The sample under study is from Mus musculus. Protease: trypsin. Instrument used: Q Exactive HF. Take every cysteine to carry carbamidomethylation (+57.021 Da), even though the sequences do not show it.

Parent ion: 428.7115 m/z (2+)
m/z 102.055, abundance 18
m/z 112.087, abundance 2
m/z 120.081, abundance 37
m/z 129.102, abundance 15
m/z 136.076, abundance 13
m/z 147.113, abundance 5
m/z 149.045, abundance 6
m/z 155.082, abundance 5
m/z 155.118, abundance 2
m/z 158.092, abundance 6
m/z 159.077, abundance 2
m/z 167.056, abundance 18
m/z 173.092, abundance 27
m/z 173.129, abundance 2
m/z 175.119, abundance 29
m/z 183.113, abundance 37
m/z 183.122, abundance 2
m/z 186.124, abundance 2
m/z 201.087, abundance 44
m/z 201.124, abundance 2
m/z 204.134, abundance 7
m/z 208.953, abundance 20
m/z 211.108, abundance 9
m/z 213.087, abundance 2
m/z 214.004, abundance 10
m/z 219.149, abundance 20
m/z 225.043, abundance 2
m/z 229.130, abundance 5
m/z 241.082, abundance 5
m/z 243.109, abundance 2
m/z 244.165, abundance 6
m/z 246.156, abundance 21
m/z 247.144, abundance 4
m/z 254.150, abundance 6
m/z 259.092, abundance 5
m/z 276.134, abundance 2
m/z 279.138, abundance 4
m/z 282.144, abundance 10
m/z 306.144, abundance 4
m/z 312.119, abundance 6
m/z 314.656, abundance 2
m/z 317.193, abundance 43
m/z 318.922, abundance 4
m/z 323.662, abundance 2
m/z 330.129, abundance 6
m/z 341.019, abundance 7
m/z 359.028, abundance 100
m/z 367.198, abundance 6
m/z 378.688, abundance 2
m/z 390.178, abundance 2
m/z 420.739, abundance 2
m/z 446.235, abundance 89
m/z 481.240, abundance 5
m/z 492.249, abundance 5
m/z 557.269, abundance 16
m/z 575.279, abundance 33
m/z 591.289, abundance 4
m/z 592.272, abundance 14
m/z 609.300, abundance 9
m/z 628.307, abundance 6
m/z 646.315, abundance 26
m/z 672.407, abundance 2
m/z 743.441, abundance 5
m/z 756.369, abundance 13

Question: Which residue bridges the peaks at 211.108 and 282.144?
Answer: The gap comes to 71.036. The residue that fits is alanine (A), residue mass 71.037.

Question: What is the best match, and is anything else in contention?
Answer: (-17.03)-QVAEEAAR
Assignment confidence: 99%

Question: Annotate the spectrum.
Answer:
  175.119 y1
  246.156 y2
  317.193 y3
  446.235 y4
  575.279 y5
  646.315 y6
  323.662 y6(2+)
  211.108 b2
  282.144 b3
  158.092 y1-17
  229.130 y2-17
  557.269 y5-18
  279.138 y5-18(2+)
  628.307 y6-18
  314.656 y6-18(2+)
  183.113 a2
  254.150 a3
  173.092 internal-AE-28
  201.087 internal-AE
  241.082 internal-EE-18
  259.092 internal-EE
  312.119 internal-AEE-18
  330.129 internal-AEE
  102.055 immonium E
  112.087 immonium R-17

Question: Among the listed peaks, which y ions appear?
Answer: y1, y2, y3, y4, y5 and y6.

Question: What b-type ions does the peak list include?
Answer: b2 and b3.

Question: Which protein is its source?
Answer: Plectin (Plec, Q9QXS1), residues 2420 to 2427.

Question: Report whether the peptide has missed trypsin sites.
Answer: It has none.